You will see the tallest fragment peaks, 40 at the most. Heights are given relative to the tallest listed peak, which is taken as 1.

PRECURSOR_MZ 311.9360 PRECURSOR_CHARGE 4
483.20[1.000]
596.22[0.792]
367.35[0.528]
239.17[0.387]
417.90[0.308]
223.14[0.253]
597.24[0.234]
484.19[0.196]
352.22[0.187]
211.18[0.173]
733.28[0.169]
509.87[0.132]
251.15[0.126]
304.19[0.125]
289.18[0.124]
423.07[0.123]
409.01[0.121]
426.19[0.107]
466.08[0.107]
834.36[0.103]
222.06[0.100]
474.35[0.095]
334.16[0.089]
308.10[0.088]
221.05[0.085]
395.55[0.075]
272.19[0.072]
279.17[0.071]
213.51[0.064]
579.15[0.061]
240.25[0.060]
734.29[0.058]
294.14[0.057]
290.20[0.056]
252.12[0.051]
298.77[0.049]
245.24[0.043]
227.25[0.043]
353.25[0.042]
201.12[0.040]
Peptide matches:
* IIALTHIGHNR [high]
Mods: none
Chemical formula: C55H93N19O14
Calculated mass: 1243.7149 Da
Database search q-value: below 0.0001
Species: Bacillus subtilis
Precursor neutral mass: 1243.715 Da
Order not shown by the fragments: N10-R11
Explained peaks: y3(2+) = 213.51 | b2 = 227.25 | y2 = 289.18 | y5(2+) = 298.77 | y6(2+) = 367.35 | y7(2+) = 417.90 | y3 = 426.19 | y8(2+) = 474.35 | y4 = 483.20 | y4 iso1 = 484.19 | y9(2+) = 509.87 | y5 = 596.22 | y5 iso1 = 597.24 | y6 = 733.28 | y6 iso1 = 734.29 | y7 = 834.36

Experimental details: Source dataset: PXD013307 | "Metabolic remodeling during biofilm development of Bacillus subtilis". Organism(s): Bacillus subtilis subsp. subtilis NCIB 3610 = ATCC 6051 = DSM 10. Recorded for this sample: strain: NCIB 3610; material: pellicle biofilm cells; time: 32 h. The digesting enzyme was trypsin. The method of fragmentation was HCD. The fragment scans are low resolution (about ±0.5 m/z).